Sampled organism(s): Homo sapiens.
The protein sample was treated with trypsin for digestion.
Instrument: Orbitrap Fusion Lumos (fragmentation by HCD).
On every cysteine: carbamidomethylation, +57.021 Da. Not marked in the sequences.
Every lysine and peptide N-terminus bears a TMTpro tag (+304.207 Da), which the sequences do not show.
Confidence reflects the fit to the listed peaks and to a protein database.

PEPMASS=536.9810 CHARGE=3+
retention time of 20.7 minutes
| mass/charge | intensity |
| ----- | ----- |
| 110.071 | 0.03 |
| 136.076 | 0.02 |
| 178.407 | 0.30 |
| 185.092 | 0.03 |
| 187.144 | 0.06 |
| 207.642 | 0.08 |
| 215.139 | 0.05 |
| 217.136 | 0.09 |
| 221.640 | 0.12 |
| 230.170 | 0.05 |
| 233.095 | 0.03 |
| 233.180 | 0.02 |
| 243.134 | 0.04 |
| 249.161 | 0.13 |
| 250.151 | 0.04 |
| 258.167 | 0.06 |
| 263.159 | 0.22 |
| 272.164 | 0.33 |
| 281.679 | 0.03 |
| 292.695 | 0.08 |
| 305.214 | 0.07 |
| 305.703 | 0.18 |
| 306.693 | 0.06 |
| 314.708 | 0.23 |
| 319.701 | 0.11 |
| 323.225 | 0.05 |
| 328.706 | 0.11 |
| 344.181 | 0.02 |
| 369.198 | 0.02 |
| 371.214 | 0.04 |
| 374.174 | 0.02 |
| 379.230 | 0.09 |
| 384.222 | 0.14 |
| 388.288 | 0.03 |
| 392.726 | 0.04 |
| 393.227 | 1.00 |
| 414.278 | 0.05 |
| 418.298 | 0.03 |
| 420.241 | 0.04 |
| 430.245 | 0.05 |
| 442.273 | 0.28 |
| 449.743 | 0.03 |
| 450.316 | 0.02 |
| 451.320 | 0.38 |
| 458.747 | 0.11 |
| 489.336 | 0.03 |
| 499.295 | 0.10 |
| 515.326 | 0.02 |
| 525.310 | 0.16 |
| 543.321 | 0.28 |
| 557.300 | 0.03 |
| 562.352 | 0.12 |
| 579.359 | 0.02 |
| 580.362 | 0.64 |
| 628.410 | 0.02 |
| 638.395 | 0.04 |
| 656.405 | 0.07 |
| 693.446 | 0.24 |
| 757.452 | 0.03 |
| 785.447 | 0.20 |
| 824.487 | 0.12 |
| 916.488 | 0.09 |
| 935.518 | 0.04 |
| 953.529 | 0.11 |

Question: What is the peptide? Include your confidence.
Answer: HTIEMIEK (prob. 0.99)

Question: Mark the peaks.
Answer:
110.071,imm. H
187.144,internal-TI-28
215.139,internal-TI
221.640,b1(2+)
243.134,internal-IE
263.159,b2-18(2+)
272.164,b2(2+)
281.679,y2-18(2+)
305.214,cleaved tag
319.701,b3-18(2+)
328.706,b3(2+)
344.181,internal-TIE
374.174,internal-IEM
384.222,b4-18(2+)
393.227,b4(2+)
414.278,a1
442.273,b1
449.743,b5-18(2+)
451.320,y1
458.747,b5(2+)
515.326,a2
525.310,b2-18
543.321,b2
562.352,y2-18
580.362,y2
628.410,a3
638.395,b3-18
656.405,b3
693.446,y3
757.452,a4
785.447,b4
824.487,y4
916.488,b5
935.518,y5-18
953.529,y5

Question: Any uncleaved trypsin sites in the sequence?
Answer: None.

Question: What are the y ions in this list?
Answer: y1, y2, y3, y4 and y5.